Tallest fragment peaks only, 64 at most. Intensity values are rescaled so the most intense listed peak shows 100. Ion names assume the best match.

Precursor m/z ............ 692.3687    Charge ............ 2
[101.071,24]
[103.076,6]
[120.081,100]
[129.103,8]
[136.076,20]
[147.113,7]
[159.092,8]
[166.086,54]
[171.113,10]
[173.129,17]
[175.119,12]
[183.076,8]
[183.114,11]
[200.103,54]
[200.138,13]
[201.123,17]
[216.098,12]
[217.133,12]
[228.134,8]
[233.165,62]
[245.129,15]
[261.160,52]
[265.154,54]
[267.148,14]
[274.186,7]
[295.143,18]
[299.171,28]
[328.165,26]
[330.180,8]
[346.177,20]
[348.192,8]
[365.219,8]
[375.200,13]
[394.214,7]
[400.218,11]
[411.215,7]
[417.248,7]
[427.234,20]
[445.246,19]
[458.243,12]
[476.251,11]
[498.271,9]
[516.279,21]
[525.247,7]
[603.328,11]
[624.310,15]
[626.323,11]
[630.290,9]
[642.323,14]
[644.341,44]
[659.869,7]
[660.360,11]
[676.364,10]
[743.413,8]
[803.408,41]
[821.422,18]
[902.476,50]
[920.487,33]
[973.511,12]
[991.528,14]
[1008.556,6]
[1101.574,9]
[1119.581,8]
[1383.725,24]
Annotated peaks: 166.086 -> y(1), 265.154 -> y(2), 261.160 -> b(2), 348.192 -> b(3), 476.251 -> b(4), 821.422 -> b(7), 920.487 -> b(8), 991.528 -> b(9), 1119.581 -> b(10), 375.200 -> y(3)-H2O, 330.180 -> b(3)-H2O, 458.243 -> b(4)-H2O, 803.408 -> b(7)-H2O, 902.476 -> b(8)-H2O, 973.511 -> b(9)-H2O, 1101.574 -> b(10)-H2O, 233.165 -> a(2), 1383.725 -> prec, 171.113 -> internal VA, 173.129 -> internal LS-CO, 183.114 -> internal LS-H2O, 200.103 -> internal AQ, 200.138 -> internal QV-CO, 201.123 -> internal LS, 216.098 -> internal SQ, 217.133 -> internal PF-CO, 228.134 -> internal QV, 245.129 -> internal PF, 299.171 -> internal VAQ, 328.165 -> internal PFT-H2O, 346.177 -> internal PFT, 400.218 -> internal TVAQ, 445.246 -> internal PFTV, 516.279 -> internal PFTVA, 644.341 -> internal PFTVAQ, 101.071 -> Imm-Q, 120.081 -> Imm-F
Best hit: FLSQPFTVAQVF
Certainty: 0.99
Elemental formula: C68H98N14O17
Calculated mass: 1382.7234 Da
Precursor error: -0.4 ppm
Explained intensity: 78%
Bonds covered: 8 of 11
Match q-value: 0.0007
Protein: ATP synthase subunit beta (SMACR_04164, A0A8S8ZKG8)
Taxon: Sordaria macrospora
Peptide ends: one end was not made by the enzyme

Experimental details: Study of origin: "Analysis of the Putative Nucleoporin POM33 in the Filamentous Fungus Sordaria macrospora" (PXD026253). Organism: Sordaria macrospora. Experimental condition: material: mycelium; medium: biomalt maize medium (BMM), liquid; time: 3 days growth; extract: anti-TagRFP-T pulldown, in-gel tryptic digest. Enzymatic digestion was performed using trypsin. Analysis was carried out on Q Exactive HF. Peaks come from MaxQuant's processed lists, in which most multiply charged fragments are given as 1+.